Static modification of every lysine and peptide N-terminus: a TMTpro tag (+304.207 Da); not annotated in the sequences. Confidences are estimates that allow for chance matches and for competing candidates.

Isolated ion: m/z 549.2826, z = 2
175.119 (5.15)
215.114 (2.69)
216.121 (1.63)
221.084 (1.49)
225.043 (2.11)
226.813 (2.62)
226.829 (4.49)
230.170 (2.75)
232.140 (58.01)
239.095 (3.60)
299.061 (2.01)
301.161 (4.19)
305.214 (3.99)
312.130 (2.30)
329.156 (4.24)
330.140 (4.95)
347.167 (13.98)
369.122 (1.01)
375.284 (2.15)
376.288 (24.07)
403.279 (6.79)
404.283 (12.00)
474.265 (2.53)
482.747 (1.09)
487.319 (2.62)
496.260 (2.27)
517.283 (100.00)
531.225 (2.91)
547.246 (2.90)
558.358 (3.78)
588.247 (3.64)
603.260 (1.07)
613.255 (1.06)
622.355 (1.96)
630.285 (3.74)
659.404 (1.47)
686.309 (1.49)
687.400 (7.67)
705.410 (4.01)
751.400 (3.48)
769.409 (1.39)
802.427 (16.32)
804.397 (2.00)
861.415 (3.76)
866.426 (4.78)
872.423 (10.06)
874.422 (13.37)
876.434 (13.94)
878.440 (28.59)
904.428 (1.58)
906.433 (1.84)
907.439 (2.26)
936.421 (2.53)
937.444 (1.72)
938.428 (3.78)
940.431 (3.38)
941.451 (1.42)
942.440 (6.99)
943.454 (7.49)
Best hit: VM(ox)AEN(deam)GR, high
PTMs: oxidation on M2 and deamidation on N5
Monoisotopic mass: 1096.5507 Da
Error: -0.1 ppm
Intensity explained: 63%
Backbone bonds with an ion: 6 of 6
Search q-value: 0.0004
Neutral mass: 1096.551 Da
Stretches of unproven order: none
Assigned peaks:
175.12: y1
215.11: y2-NH3
232.14: y2
305.21: cleaved tag
329.16: y3-H2O
330.14: y3-NH3
347.17: y3
376.29: a1
404.28: b1
487.32: b2-CH4SO
517.28: precursor-CH4SO^2
547.25: y5
558.36: b3-CH4SO
622.36: b3
630.29: y6-CH4SO
687.40: b4-CH4SO
751.40: b4
802.43: b5-CH4SO
866.43: b5

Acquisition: Protease for the digest: trypsin. Instrument | Orbitrap Fusion Lumos.